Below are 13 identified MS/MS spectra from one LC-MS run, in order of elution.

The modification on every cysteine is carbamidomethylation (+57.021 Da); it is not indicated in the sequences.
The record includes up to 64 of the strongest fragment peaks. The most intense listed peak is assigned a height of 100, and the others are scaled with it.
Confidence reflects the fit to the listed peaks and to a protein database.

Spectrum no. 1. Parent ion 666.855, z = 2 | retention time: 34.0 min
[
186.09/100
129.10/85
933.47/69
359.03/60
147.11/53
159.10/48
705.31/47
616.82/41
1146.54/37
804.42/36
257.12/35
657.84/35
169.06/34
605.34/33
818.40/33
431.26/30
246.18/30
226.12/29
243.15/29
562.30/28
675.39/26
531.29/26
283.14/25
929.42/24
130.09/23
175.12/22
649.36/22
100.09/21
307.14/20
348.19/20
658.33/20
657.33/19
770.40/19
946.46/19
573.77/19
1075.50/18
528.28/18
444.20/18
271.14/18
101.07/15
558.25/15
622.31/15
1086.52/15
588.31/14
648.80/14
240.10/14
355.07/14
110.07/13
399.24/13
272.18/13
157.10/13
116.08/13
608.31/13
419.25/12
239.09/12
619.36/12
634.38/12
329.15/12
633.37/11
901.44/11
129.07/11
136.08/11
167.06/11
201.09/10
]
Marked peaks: y1 +K = 147.11, y2 +V = 246.18, y4 +GQ = 431.26, y5 +M = 562.30, y6 +I = 675.39, y7 +E = 804.42, y8 +E = 933.47, y9++ +K = 531.29, y10++ +N = 588.31, y11++ +G = 616.82, b2 +VG = 157.10, b3 +N = 271.14, b4 +K = 399.24, b5 +E = 528.28, b6 +E = 657.33, b7 +I = 770.40, b8 +M = 901.44, b10 +GQ = 1086.52, y1-NH3 = 130.09, y11-NH3++ = 608.31, a2 = 129.10, a3 = 243.15, parent-NH3++ = 657.84, int. GQ = 186.09, immonium Q = 101.07, b6 iso1 = 658.33
Top hit: VGNKEEIMGQVK selected as M+1
Confidence in the match: very strong
Share of listed intensity explained: 50% | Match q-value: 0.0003

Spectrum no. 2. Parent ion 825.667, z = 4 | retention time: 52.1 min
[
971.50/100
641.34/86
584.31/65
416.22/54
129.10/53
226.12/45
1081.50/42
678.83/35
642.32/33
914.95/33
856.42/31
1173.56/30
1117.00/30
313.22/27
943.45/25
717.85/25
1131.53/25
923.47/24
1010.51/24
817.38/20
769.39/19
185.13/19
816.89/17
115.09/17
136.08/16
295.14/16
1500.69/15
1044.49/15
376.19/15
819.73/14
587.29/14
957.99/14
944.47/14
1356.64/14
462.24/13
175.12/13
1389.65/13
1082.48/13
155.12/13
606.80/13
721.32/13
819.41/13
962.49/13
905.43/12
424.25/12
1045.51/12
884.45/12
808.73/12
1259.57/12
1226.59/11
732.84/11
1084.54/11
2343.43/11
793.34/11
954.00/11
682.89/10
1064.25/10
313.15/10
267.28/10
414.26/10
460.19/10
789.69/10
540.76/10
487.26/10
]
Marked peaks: y1 +R = 175.12, y4 +PSG = 416.22, y5 +A = 487.26, y6 +P = 584.31, y7 +G = 641.34, y8 +Q = 769.39, y9 +S = 856.42, y10 +S = 943.45, y11 +T = 1044.49, y12 +S = 1131.53, y13 +Q = 1259.57, y14 +P = 1356.64, y14++ = 678.83, b2 +AL = 185.13, b18++ = 914.95, b19++ +L = 971.50, y8-H2O++ = 376.19, y17-H2O++ = 819.41, y24-NH3++ = 1226.59, b5-H2O = 424.25, b19-H2O++ = 962.49, int. QP = 226.12, int. SQP-H2O = 295.14, int. SQP = 313.15, int. PM[Oxidation]SQ = 460.19
Top hit: ALASVSGKDEKPM[Oxidation]SQPSVLPQSTSSQGPAPSGR selected as M+2
Confidence in the match: strong
Share of listed intensity explained: 51% | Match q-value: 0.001

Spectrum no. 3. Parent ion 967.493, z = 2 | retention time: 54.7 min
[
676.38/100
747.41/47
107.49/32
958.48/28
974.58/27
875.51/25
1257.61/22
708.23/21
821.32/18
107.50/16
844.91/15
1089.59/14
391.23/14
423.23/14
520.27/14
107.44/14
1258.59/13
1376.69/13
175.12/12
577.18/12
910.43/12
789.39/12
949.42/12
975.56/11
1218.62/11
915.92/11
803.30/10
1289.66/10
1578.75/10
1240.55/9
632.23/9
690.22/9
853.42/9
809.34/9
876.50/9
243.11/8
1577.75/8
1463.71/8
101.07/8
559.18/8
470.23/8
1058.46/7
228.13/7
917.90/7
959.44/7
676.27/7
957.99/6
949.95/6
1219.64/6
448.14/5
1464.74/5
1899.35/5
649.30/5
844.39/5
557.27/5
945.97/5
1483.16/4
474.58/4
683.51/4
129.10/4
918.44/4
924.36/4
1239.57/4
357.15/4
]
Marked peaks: y1 +R = 175.12, y3 +FT = 423.23, y6 +PGV = 676.38, y7 +A = 747.41, y8 +K = 875.51, y9 +V = 974.58, y10 +D = 1089.59, y11 +E = 1218.62, y12 +A = 1289.66, y13 +S = 1376.69, y15++ +NS = 789.39, y16++ +Q = 853.42, y17++ +N = 910.43, b2 +LN = 228.13, b4 +QN = 470.23, b5 +S = 557.27, b8 +SAE = 844.39, b10 +DV = 1058.46, b12 +KA = 1257.61, y16-NH3++ = 844.91, b12-H2O = 1239.57, b12-NH3 = 1240.55, parent-H2O++ = 957.99, parent-NH3++ = 958.48, int. NQ = 243.11, int. NQN = 357.15, immonium Q = 101.07
Top hit: LNQNSSAEDVKAPGVFTR selected as M+1
Confidence in the match: very strong
Share of listed intensity explained: 56% | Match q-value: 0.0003

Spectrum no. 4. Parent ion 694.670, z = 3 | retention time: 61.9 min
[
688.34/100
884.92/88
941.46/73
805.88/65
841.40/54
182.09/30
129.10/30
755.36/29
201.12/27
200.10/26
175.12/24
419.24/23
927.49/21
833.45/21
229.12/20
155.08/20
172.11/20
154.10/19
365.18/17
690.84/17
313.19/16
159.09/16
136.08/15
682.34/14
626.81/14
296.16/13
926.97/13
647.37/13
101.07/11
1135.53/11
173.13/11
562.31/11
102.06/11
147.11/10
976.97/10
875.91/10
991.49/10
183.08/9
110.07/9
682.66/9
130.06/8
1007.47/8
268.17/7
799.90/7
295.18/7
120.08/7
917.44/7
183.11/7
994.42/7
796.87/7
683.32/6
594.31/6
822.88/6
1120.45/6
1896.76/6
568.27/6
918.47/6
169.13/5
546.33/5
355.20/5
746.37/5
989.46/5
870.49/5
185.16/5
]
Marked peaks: y1 +R = 175.12, y3 +ML = 419.24, y10++ = 626.81, y11++ +Q = 690.84, y12++ +E = 755.36, y13++ +T = 805.88, y14++ +A = 841.40, y15++ +S = 884.92, y16++ +L = 941.46, y17++ +A = 976.97, b2 +QA = 200.10, b3 +L = 313.19, y13-H2O++ = 796.87, y15-H2O++ = 875.91, b2-H2O = 182.09, b2-NH3 = 183.08, b3-H2O = 295.18, b3-NH3 = 296.16, b15-H2O++ = 822.88, a1 = 101.07, a2 = 172.11, parent-H2O+++ = 688.34, int. LS-CO = 173.13, int. LS-H2O = 183.11, int. LS = 201.12, immonium E = 102.06, immonium Y = 136.08
Top hit: QALSATEQQAAYREDMLR selected as M+1
Confidence in the match: strong
Share of listed intensity explained: 65% | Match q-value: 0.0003

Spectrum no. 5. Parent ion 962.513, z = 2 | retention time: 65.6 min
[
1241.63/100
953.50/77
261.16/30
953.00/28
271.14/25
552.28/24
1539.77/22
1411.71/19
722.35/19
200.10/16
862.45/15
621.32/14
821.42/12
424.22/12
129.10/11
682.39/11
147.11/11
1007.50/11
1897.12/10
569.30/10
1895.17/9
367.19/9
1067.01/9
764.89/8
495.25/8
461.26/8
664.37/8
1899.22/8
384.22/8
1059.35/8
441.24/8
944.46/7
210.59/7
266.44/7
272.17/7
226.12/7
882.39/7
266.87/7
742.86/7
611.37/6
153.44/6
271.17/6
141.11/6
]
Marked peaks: y1 +K = 147.11, y2 +N = 261.16, y4 +TV = 461.26, y6 +CT = 722.35, y7 +V = 821.42, y11 = 1241.63, y11++ = 621.32, y15 = 1539.77, y17++ +AL = 862.45, b2 +QA = 200.10, b3 +A = 271.14, b4 +L = 384.22, b5 +G = 441.24, b7 +AG = 569.30, b8 +L = 682.39, y1-H2O = 129.10, b4-NH3 = 367.19, b5-NH3 = 424.22, b6-NH3 = 495.25, b7-NH3 = 552.28, b8-H2O = 664.37, parent-H2O++ = 953.00, parent-NH3++ = 953.50
Top hit: QAALGAGLPHSVVCTTVNK selected as M+1
Confidence in the match: very strong
Share of listed intensity explained: 75% | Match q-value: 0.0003

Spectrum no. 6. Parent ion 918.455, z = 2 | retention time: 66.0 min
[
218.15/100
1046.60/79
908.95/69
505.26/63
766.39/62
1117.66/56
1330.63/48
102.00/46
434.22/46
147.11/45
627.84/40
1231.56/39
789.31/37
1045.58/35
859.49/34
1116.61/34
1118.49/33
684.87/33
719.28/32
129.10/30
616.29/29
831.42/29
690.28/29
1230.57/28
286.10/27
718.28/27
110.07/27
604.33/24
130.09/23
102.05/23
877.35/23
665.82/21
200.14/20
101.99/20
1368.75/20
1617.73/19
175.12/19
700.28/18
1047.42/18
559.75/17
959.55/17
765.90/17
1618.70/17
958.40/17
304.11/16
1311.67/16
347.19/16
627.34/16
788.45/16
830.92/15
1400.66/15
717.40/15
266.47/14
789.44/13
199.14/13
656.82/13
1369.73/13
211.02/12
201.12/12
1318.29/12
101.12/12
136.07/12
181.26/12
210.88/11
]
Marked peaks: y1 +K = 147.11, y2 +A = 218.15, y3 +E = 347.19, y4 +S = 434.22, y5 +A = 505.26, y6 +V = 604.33, y7 +L = 717.40, y8 +A = 788.45, y9 +A = 859.49, y11 +SV = 1045.58, y12 +A = 1116.61, y13++ +H = 627.34, y16++ +YGG = 765.90, b3 +SSE = 304.11, b7 = 718.28, b8 +A = 789.31, b13 = 1230.57, b15 +VA = 1400.66, y1-H2O = 129.10, y1-NH3 = 130.09, y2-H2O = 200.14, y2-NH3 = 201.12, b3-H2O = 286.10, b7-H2O = 700.28, a7 = 690.28, parent-NH3++ = 908.95, immonium H = 110.07, immonium Y = 136.07, y13++ iso1 = 627.84, b7 iso1 = 719.28, y16++ iso1 = 766.39, b13 iso1 = 1231.56
Top hit: SSEYGGHASVAALVASEAK selected as M+2
Confidence in the match: very strong
Share of listed intensity explained: 58% | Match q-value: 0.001

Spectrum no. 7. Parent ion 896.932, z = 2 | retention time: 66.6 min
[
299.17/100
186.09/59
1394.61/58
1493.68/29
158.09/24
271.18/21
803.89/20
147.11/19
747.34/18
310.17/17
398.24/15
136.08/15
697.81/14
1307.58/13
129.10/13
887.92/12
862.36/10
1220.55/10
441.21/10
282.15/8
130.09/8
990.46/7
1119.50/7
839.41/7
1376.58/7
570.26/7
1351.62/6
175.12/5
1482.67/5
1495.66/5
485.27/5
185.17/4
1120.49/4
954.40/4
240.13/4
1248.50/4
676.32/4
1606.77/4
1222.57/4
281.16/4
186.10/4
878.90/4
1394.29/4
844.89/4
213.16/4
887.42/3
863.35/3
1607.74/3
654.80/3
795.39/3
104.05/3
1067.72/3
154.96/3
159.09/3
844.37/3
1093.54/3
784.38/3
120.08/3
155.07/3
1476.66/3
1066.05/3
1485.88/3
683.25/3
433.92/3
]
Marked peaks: y1 +K = 147.11, y2 +Y = 310.17, y3 +M = 441.21, y4 +E = 570.26, y6 +YE = 862.36, y7 +K = 990.46, y8 +E = 1119.50, y9 +T = 1220.55, y10 +S = 1307.58, y11 +S = 1394.61, y11++ = 697.81, y12 +V = 1493.68, y12++ = 747.34, y13 +L = 1606.77, y13++ = 803.89, y14++ +A = 839.41, b2 +NA = 186.09, b3 +L = 299.17, b4 +V = 398.24, b5 +S = 485.27, b10 = 1093.54, b12 +EE = 1351.62, b12++ = 676.32, b13 +M = 1482.67, y1-H2O = 129.10, y1-NH3 = 130.09, y11-H2O = 1376.58, y12-NH3 = 1476.66, b3-H2O = 281.16, b3-NH3 = 282.15, b8-H2O = 784.38, a2 = 158.09, a3 = 271.18, parent-H2O++ = 887.42, parent-NH3++ = 887.92, int. LV-CO = 185.17, int. LV = 213.16, immonium M = 104.05, immonium Y = 136.08, a2 iso1 = 159.09
Top hit: NALVSSTEKYEEMYK selected as M+1
Confidence in the match: very strong
Share of listed intensity explained: 87% | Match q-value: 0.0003

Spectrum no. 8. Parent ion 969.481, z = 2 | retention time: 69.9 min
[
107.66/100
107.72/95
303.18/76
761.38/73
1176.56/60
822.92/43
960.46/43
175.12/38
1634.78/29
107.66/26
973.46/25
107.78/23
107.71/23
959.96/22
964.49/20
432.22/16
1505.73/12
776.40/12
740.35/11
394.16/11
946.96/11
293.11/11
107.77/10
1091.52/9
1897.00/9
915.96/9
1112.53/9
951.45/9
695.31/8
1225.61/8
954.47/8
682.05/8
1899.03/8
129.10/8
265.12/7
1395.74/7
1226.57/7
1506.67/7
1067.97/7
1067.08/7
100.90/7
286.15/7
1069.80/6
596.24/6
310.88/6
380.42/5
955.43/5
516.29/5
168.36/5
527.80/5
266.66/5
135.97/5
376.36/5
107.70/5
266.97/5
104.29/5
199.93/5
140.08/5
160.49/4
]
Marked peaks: y1 +R = 175.12, y2 +Q = 303.18, y3 +E = 432.22, y6 +ISE = 761.38, y8 +PD = 973.46, y14++ = 822.92, b2 +YE = 293.11, b3 +T = 394.16, b5 +MA = 596.24, b6 +V = 695.31, b8 +LR = 964.49, b10 +PD = 1176.56, b13 +ISE = 1505.73, b14 +E = 1634.78, y2-NH3 = 286.15, y9-NH3 = 1112.53, y10-NH3 = 1225.61, a2 = 265.12, parent-H2O++ = 959.96, parent-NH3++ = 960.46
Top hit: YETMAVLRPDISEEQR selected as M+1
Confidence in the match: very strong
Share of listed intensity explained: 51% | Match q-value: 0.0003

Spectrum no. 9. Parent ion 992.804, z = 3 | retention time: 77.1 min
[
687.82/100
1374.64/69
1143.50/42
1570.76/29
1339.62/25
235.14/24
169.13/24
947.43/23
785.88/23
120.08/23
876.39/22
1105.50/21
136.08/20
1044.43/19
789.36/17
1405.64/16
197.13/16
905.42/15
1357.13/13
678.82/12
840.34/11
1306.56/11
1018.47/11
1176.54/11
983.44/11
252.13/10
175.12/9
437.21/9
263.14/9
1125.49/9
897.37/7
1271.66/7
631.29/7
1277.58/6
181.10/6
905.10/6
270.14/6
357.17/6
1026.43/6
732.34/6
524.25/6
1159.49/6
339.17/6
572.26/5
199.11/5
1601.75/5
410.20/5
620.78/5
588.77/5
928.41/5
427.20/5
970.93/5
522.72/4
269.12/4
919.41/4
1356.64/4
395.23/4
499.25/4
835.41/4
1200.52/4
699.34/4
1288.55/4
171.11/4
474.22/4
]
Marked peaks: y1 +R = 175.12, y3 +HD = 427.20, y5 +GF = 631.29, y6 +T = 732.34, y7 +G = 789.36, y8 +S = 876.39, y9 +A = 947.43, y9++ = 474.22, y10 +A = 1018.47, y11 +S = 1105.50, y12 +A = 1176.54, y12++ = 588.77, y13 +T = 1277.58, y14 +P = 1374.64, y14++ = 687.82, y16 +PV = 1570.76, y16++ = 785.88, y17++ +V = 835.41, y30++ = 1357.13, b2 +VY = 263.14, b8 = 699.34, b14 = 1159.49, b15 +F = 1306.56, b16 +V = 1405.64, b18 +PV = 1601.75, y14-H2O++ = 678.82, b15-H2O = 1288.55, a2 = 235.14, int. VP-CO = 169.13, int. PT-CO = 171.11, int. PT-H2O = 181.10, int. VP = 197.13, int. PT = 199.11, int. PTA-H2O = 252.13, int. PGGG = 269.12, int. PTA = 270.14, int. PTAS = 357.17, int. PVPT = 395.23, int. PGGGPA = 437.21, int. PTASAA = 499.25, immonium F = 120.08, immonium Y = 136.08
Top hit: VYPGGGPASGSGDGFVPVPTASAASGTGFHDR selected as M+1
Confidence in the match: very strong
Share of listed intensity explained: 75% | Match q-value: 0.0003

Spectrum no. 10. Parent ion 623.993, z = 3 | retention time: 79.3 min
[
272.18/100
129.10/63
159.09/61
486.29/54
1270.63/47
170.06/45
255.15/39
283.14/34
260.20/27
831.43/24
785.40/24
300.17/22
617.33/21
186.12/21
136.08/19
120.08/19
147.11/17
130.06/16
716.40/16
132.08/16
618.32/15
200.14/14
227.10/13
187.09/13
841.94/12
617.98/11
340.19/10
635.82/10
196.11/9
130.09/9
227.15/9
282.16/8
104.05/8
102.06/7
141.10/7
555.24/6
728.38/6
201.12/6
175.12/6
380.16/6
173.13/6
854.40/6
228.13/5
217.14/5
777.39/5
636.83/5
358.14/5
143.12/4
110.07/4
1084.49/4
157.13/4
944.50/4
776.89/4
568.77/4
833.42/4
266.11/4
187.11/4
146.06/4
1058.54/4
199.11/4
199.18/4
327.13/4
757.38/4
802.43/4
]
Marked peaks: y1 +K = 147.11, y2 +L = 260.20, y4 +PE = 486.29, y5 +M = 617.33, y6 +V = 716.40, y7 +D = 831.43, y8 +L = 944.50, y11 +PDN = 1270.63, y11++ = 635.82, y13++ +GK = 728.38, y14++ +N = 785.40, y15++ +I = 841.94, b2 +WI = 300.17, y1-H2O = 129.10, y1-NH3 = 130.09, y14-NH3++ = 776.89, y15-NH3++ = 833.42, b2-H2O = 282.16, b10-NH3++ = 568.77, a2 = 272.18, parent-NH3+++ = 617.98, int. GK = 186.12, int. PE-CO = 199.11, int. PE = 227.10, int. IN = 228.13, int. PDN = 327.13, int. PEL = 340.19, int. MPE = 358.14, int. PDNLD = 555.24, immonium E = 102.06, immonium M = 104.05, immonium W = 159.09, parent-NH3+++ iso1 = 618.32, y14-NH3++ iso1 = 777.39
Top hit: WINGKPDNLDVMPELK selected as M+1
Confidence in the match: very strong
Share of listed intensity explained: 67% | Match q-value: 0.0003

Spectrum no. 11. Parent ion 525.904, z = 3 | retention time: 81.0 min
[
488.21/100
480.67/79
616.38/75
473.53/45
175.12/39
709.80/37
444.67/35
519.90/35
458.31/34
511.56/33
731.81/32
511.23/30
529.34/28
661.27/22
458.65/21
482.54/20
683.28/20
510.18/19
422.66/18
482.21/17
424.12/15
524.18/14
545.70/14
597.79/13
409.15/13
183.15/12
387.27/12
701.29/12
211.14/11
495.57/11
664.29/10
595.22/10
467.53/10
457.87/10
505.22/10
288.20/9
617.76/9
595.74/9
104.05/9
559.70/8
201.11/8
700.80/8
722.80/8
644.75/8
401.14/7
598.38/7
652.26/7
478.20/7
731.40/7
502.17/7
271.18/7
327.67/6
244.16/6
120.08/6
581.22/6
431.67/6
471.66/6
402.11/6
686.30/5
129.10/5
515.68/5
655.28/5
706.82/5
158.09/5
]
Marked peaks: y1 +R = 175.12, y2 +L = 288.20, y3 +V = 387.27, y4 +A = 458.31, y5 +A = 529.34, y6 +S = 616.38, y11++ = 617.76, y12++ +M = 683.28, y13++ +P = 731.81, y13+++ = 488.21, b2 +LP = 211.14, y1-NH3 = 158.09, y2-NH3 = 271.18, y13-H2O++ = 722.80, a2 = 183.15, parent-H2O+++ = 519.90, immonium M = 104.05, immonium F = 120.08
Top hit: LPMFGCTDSAAVLR + a calcium ion in place of two protons (+37.947 Da) (site open)
Confidence in the match: strong

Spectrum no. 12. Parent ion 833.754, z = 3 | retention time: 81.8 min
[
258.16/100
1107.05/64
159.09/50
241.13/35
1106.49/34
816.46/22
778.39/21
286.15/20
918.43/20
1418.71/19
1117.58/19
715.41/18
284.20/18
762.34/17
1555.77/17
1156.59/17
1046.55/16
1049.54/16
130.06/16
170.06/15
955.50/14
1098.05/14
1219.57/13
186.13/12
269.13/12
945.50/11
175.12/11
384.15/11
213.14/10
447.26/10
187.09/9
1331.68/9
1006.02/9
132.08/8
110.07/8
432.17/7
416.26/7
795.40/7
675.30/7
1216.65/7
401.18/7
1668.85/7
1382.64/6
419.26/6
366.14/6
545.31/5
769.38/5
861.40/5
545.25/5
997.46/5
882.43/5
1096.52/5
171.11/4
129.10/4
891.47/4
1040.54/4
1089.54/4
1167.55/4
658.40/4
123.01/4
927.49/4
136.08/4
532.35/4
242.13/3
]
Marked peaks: y1 +R = 175.12, y3 +QI = 416.26, y6 +GLE = 715.41, y7 +T = 816.46, y8 +E = 945.50, y9 +T = 1046.55, y10 +A = 1117.58, y11 +V = 1216.65, y12 +D = 1331.68, y13 +S = 1418.71, y14 +H = 1555.77, y14++ = 778.39, y15 +I = 1668.85, y16++ +I = 891.47, y18++ +GA = 955.50, y19++ +T = 1006.02, y20++ +S = 1049.54, y21++ +D = 1107.05, y22++ +V = 1156.59, b2 +WV = 286.15, b3 +D = 401.18, y8-H2O = 927.49, y14-H2O++ = 769.38, y20-H2O++ = 1040.54, y21-H2O++ = 1098.05, a2 = 258.16, int. VA = 171.11, immonium H = 110.07, immonium W = 159.09
Top hit: WVDSTGAIIHSDVATETGLEQIR selected as M+1
Confidence in the match: very strong
Share of listed intensity explained: 61% | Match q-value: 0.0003

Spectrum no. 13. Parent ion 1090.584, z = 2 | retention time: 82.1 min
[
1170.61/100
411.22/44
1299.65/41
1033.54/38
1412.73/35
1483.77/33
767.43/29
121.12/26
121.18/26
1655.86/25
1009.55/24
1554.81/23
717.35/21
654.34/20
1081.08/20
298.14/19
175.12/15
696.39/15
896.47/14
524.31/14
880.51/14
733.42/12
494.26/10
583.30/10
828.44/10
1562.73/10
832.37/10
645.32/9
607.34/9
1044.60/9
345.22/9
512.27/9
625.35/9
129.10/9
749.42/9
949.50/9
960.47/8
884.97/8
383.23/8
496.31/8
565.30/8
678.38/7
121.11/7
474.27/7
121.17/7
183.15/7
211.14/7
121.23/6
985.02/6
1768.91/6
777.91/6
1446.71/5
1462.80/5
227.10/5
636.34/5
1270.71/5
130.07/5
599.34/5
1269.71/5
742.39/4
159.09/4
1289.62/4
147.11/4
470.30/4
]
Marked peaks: y1 +R = 175.12, y3 +AV = 345.22, y4 +E = 474.27, y6 +NE = 717.35, y7 +D = 832.37, y8 +K = 960.47, y10 +PI = 1170.61, y11 +E = 1299.65, y12 +L = 1412.73, y13 +A = 1483.77, y13++ = 742.39, y14 +A = 1554.81, y14++ = 777.91, y15 +T = 1655.86, y15++ = 828.44, y16++ +L = 884.97, y17++ +E = 949.50, y18++ +A = 985.02, y19++ +P = 1033.54, b2 +IP = 211.14, b4 +AE = 411.22, b5 +L = 524.31, b6 +T = 625.35, b7 +A = 696.39, b8 +A = 767.43, b9 +L = 880.51, b10 +E = 1009.55, b14 = 1462.80, b6-H2O = 607.34, b7-H2O = 678.38, b8-H2O = 749.42, a2 = 183.15, a4 = 383.23, a5 = 496.31, parent-H2O++ = 1081.08, int. EP = 227.10, int. PAE = 298.14, int. PAELT = 512.27, int. PAELTA = 583.30
Top hit: IPAELTAALEPIKDNEEAVR selected as M+1
Confidence in the match: very strong
Share of listed intensity explained: 75% | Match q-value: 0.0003

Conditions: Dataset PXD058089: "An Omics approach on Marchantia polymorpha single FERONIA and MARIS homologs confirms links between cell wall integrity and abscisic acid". The sample was taken from Marchantia polymorpha. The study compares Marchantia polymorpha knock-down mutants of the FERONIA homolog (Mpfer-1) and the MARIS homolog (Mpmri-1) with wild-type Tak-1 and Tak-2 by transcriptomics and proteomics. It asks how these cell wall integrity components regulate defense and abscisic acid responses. Experimental condition: run type: fraction series; material: thallus with rhizoids; pooled conditions: Tak-1, Tak-2, Mpfer-1, Mpmri-1; extract: strong cation exchange fractionation; fraction: SCX fraction 8. The peptides come from proteins digested with trypsin. Spectra were recorded on Q Exactive Plus using HCD fragmentation.